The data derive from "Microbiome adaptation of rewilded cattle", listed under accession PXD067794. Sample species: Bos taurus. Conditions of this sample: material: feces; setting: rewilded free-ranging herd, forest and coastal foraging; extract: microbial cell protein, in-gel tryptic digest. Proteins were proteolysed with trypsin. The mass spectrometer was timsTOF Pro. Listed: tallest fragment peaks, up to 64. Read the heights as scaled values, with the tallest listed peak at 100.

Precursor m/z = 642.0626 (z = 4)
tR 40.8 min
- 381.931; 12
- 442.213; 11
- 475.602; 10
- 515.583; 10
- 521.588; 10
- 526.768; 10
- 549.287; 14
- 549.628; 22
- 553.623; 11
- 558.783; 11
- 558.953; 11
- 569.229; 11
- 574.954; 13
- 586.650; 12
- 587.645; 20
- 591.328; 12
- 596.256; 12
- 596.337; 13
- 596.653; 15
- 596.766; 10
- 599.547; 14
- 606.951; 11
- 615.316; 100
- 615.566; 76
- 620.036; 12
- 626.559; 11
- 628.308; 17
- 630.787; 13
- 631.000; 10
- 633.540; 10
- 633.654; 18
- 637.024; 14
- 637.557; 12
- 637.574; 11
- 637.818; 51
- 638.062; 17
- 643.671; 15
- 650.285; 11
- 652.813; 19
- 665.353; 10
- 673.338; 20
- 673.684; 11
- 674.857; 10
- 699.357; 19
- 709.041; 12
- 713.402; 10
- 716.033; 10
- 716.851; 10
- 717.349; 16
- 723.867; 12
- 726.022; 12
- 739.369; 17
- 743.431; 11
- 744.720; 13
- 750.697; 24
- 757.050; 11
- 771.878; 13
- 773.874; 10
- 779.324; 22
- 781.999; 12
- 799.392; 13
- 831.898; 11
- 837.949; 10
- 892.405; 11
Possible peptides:
#1 GNYHAVYRDDLKQLLETEC(cam)P(ox)K, speculative
Neutral mass: 2564.221 Da
Marked peaks: y5 (650.285), y6 (779.324), y7 (892.405), b10++ (596.256), b11++ (652.813), b12++ (716.851), b18+++ (716.033), b13-H2O++ (771.878), precursor-H2O++++ (637.557), precursor-NH3++++ (637.818), b12++ iso1 (717.349)